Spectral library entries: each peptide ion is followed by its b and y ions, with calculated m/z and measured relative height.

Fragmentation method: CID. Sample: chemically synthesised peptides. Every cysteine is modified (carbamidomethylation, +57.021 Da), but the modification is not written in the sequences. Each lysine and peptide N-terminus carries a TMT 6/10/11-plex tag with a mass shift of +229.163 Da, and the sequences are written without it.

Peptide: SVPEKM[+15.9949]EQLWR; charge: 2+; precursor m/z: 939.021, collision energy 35
317.20 [37] "b1"
361.20 [5] "y2"
416.27 [74] "b2"
439.71 [2] "y6^2+"
474.28 [9] "y3"
500.32 [3] "b5^2+"
513.32 [1] "b3"
573.83 [2] "b6^2+"
602.34 [66] "y4"
618.34 [16] "y7^2+"
638.35 [4] "b7^2+"
642.37 [43] "b4"
682.86 [12] "y8^2+"
702.38 [4] "b8^2+"
731.38 [78] "y5"
758.93 [13] "b9^2+"
780.92 [19] "y10^2+"
851.97 [28] "b10^2+"
878.42 [42] "y6"
999.62 [14] "b5"
1146.66 [4] "b6"
1235.68 [33] "y7"
1275.70 [34] "b7"
1364.72 [6] "y8"
1403.76 [7] "b8"
1461.77 [100] "y9"
1516.84 [10] "b9"
1560.84 [12] "y10"
1702.92 [25] "b10"

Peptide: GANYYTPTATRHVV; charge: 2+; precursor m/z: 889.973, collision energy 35
287.19 [5] "b1"
354.21 [4] "y3"
358.23 [9] "b2"
472.27 [29] "b3"
491.28 [7] "y9^2+"
510.31 [8] "y4"
611.36 [9] "y5"
635.34 [36] "b4"
654.34 [3] "y11^2+"
682.40 [9] "y6"
711.36 [1] "y12^2+"
713.37 [70] "b11^2+"
746.88 [3] "y13^2+"
781.90 [64] "b12^2+"
783.45 [3] "y7"
798.40 [57] "b5"
831.43 [100] "b13^2+"
880.50 [61] "y8"
899.45 [45] "b6"
981.55 [36] "y9"
1097.55 [11] "b8"
1144.61 [41] "y10"
1168.58 [9] "b9"
1269.63 [7] "b10"
1307.67 [14] "y11"
1421.72 [14] "y12"
1425.73 [8] "b11"
1492.75 [4] "y13"

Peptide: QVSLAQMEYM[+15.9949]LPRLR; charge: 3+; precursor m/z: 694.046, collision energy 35
482.77 [100] "y7^2+"
657.41 [100] "b4"
728.45 [50] "b5"
812.42 [50] "y13^2+"
856.51 [100] "b6"
861.96 [50] "y14^2+"
896.97 [50] "b13^2+"
953.51 [50] "b14^2+"
1116.59 [50] "b8"

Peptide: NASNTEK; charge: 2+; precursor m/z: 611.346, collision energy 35
344.21 [64] "b1"
376.28 [100] "y1"
415.25 [53] "b2"
502.28 [23] "b3"
505.32 [30] "y2"
606.37 [23] "y3"
616.33 [12] "b4"
717.37 [24] "b5"
720.41 [29] "y4"
807.44 [86] "y5"
846.42 [95] "b6"
878.48 [66] "y6"